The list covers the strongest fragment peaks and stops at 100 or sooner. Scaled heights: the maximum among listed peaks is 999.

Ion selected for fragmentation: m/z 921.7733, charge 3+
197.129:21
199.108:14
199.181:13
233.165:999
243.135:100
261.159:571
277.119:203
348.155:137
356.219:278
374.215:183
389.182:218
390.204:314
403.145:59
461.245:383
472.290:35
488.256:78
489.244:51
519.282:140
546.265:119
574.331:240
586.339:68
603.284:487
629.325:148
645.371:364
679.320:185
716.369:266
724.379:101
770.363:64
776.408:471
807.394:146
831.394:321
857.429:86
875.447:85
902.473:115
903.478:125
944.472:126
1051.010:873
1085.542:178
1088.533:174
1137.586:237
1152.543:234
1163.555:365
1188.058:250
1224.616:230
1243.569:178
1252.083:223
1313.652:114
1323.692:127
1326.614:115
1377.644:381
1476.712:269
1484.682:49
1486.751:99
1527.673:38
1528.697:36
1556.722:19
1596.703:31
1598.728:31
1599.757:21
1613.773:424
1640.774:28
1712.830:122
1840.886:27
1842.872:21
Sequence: unidentified

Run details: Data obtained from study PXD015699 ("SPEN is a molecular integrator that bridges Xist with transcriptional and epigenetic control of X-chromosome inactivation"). The material is from Mus musculus. Sample details: material: nuclear extract; extract: GFP-trap immunoprecipitate. Protease for the digest: trypsin. Instrument: Q Exactive HF-X (fragmentation by HCD).